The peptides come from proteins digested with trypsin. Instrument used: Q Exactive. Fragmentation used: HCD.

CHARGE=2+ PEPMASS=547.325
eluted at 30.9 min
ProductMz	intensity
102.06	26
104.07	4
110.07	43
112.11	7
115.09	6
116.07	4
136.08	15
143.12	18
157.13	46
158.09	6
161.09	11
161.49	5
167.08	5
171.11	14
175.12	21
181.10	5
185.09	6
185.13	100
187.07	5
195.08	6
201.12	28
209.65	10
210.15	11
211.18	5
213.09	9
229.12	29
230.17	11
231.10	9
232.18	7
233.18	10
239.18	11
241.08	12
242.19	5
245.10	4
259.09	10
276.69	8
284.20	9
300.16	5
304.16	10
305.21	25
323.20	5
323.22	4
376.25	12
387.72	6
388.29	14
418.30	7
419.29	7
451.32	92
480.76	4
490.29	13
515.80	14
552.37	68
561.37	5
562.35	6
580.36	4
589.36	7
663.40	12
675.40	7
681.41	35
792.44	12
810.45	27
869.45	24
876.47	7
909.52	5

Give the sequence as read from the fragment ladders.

From precursor m/z 547.325 and charge 2+, the neutral mass comes to 1092.635 Da.

The y-ion series, read from the C-terminus, with a start of 19.018 (water plus a proton):
y1 451.32: +432.30 = K(+304.21)
y2 552.37: +101.05 = T
y3 681.41: +129.04 = E
y4 810.45: +129.04 = E
y5 909.52: +99.07 = V
MH+ exceeds the last y ion by 184.12, corresponding to maybe A + L/I; order not shown

b series read N-terminus first; origin at a proton (1.007):
b2 185.13: +184.12 = maybe A + L/I; order not shown
b3 284.20: +99.07 = V

These steps get as far as <gap 184.12>VEETK[TMTpro], leaving the gaps open.

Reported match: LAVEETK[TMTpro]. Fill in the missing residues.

184.12: LA, 184.121 by calculation
Calculated mass 1092.635 Da; observed 1092.635 Da.

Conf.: 98%
Explained peaks: y1 451.32 | y2 552.37 | y3 681.41 | y4 810.45 | y5 909.52 | b2 185.13 | b3 284.20 | y3-H2O 663.40 | y4-H2O 792.44 | a2 157.13 | int. AV-CO 143.12 | int. AV 171.11 | int. VE-CO 201.12 | int. ET-H2O 213.09 | int. VE 229.12 | int. ET 231.10 | int. EE-H2O 241.08 | int. EE 259.09 | int. AVE 300.16 | imm(E) 102.06 | whole tag 305.21